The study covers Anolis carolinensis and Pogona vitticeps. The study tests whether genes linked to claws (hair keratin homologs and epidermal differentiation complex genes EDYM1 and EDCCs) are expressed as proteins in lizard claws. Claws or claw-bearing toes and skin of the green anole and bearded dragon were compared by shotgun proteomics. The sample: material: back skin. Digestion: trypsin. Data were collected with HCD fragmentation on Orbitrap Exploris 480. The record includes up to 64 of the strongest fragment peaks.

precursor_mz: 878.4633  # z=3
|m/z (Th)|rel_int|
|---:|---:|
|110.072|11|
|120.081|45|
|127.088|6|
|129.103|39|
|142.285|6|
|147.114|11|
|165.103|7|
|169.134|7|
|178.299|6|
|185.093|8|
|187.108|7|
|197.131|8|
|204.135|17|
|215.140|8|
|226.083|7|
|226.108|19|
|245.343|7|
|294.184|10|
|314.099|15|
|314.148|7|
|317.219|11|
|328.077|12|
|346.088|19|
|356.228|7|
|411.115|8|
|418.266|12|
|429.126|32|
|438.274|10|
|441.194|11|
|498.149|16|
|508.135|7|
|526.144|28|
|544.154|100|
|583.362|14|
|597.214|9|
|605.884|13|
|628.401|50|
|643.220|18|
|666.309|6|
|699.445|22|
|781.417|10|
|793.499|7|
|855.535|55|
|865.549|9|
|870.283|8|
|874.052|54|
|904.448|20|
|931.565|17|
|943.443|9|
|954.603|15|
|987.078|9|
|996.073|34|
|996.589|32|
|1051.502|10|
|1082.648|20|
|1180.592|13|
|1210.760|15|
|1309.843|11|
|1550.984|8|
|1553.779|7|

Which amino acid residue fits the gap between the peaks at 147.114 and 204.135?
Delta = 57.021; match: glycine (G) (residue mass 57.021).

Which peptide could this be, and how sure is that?
[Gln->pyro-Glu]-QSDDDVEDPVLQVKQVGVAPLTIGK
ID confidence: secure

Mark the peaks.
y1 (147.11) | y2 (204.14) | y3 (317.22) | y4 (418.27) | y6 (628.40) | y7 (699.45) | y9 (855.54) | y10 (954.60) | y11 (1082.65) | y12 (1210.76) | y12++ (605.88) | y13 (1309.84) | y15 (1550.98) | y17++ (874.05) | y18++ (931.57) | y19++ (996.07) | b3 (314.10) | b4 (429.13) | b5 (544.15) | b6 (643.22) | y1-H2O (129.10) | y2-NH3 (187.11) | y17-NH3++ (865.55) | y19-H2O++ (987.08) | b4-H2O (411.12) | b5-H2O (526.14) | int. PV-CO (169.13) | int. PV (197.13) | int. LT (215.14) | int. DDD (346.09) | int. QVK (356.23) | int. PVLQ (438.27)